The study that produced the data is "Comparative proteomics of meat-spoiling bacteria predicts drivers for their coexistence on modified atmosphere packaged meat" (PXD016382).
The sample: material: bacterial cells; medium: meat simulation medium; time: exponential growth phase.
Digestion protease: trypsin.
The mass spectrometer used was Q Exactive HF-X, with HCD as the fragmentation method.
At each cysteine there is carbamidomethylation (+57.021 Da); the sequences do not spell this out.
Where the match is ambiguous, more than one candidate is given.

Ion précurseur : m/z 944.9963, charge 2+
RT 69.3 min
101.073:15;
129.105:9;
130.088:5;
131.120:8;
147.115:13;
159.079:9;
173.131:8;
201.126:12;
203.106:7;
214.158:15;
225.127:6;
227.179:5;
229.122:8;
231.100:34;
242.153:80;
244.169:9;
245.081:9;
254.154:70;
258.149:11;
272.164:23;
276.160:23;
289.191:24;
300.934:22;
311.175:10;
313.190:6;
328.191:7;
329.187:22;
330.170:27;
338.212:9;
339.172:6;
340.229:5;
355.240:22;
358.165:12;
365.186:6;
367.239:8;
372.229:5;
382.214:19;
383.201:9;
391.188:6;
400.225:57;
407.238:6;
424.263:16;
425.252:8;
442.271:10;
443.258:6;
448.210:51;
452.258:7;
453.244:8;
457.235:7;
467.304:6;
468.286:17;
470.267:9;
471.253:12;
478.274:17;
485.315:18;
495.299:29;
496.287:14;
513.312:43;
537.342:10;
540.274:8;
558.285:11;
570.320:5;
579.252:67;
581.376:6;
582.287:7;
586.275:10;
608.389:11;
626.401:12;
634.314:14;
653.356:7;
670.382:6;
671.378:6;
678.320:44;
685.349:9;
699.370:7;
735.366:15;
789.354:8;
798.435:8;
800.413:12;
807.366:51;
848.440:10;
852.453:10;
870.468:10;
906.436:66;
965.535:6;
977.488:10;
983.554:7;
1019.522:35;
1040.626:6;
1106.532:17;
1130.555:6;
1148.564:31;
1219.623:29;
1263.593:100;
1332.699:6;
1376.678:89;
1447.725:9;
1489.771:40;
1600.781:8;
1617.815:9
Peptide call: ASIQLLDEIVEVMGDEK, probability 99%
PTMs: none; Formula: C81H137N19O30S; Mass error: +14.9 ppm; Matched intensity: 73%; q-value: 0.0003; Organism: Brochothrix thermosphacta; Measured neutral mass: 1887.978 Da; Order not shown by the fragments: A1-S2
Ions assigned: {"imm. Q": 101.07, "y1-H2O": 129.11, "y1-NH3": 130.09, "y1": 147.12, "b2": 159.08, "SI-CO internal": 173.13, "SI internal": 201.13, "IQ-CO internal": 214.16, "LL internal": 227.18, "LD internal": 229.12, "IQ internal": 242.15, "a3": 244.17, "DE internal": 245.08, "b3-H2O": 254.15, "y2-H2O": 258.15, "b3": 272.16, "y2": 276.16, "SIQ-H2O internal": 311.18, "VEV internal": 328.19, "SIQ internal": 329.19, "IQL internal": 355.24, "LDE internal": 358.17, "a4": 372.23, "b4-H2O": 382.21, "b4-NH3": 383.20, "y3": 391.19, "b4": 400.23, "SIQL internal": 442.27, "y4": 448.21, "DEIV internal": 457.24, "QLLD internal": 470.27, "LLDE internal": 471.25, "a5": 485.32, "b5-H2O": 495.30, "b5-NH3": 496.29, "b5": 513.31, "y5": 579.25, "b6-H2O": 608.39, "b6": 626.40, "y6": 678.32, "y7-H2O": 789.35, "y14-H2O(2+)": 800.41, "y7": 807.37, "b8-H2O": 852.45, "b8": 870.47, "y8": 906.44, "b9-H2O": 965.54, "b9": 983.55, "y9": 1019.52, "y10-H2O": 1130.56, "y10": 1148.56, "y11": 1263.59, "y12": 1376.68, "y13": 1489.77, "y14": 1617.82}
Further peaks fit a co-eluting peptide: TEVLNILEELTGSDEVK/2 at m/z 945.00, with b2 231.10, b3 330.17, b4 443.26, y6 634.31, b6 670.38, y7 735.37, y9 977.49, y10 1106.53, y11 1219.62, y12 1332.70